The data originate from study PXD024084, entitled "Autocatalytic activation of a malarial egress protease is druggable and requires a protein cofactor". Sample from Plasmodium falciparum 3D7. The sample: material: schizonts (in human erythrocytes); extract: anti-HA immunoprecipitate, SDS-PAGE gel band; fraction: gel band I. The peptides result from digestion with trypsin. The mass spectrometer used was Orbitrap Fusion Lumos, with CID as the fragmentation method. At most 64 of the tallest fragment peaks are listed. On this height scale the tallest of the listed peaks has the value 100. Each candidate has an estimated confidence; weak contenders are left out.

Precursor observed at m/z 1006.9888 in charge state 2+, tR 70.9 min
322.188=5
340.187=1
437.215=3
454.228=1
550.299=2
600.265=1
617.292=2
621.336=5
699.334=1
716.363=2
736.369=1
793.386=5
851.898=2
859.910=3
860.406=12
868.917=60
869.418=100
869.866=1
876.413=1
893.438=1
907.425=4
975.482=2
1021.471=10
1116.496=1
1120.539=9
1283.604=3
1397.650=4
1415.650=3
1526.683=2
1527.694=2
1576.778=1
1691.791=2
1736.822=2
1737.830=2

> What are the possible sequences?
YIPLENYVNNGDALDFR
Probability: 99%

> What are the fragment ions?
y2 at 322.188; y3 at 437.215; y4 at 550.299; y5 at 621.336; y6 at 736.369; y7 at 793.386; y8 at 907.425; y9 at 1021.471; y10 at 1120.539; y11 at 1283.604; y12 at 1397.650; y13 at 1526.683; y15 at 1736.822; y15^2 at 868.917; b7 at 893.438; b14 at 1576.778; b15 at 1691.791; y15-H2O^2 at 859.910; y15-NH3^2 at 860.406; b7-NH3 at 876.413; b8-NH3 at 975.482; int PLE at 340.187; int PLEN at 454.228; int PLENY at 617.292; int PLENYV at 716.363; y15^2 M+1 at 869.418; y13 M+1 at 1527.694; y15 M+1 at 1737.830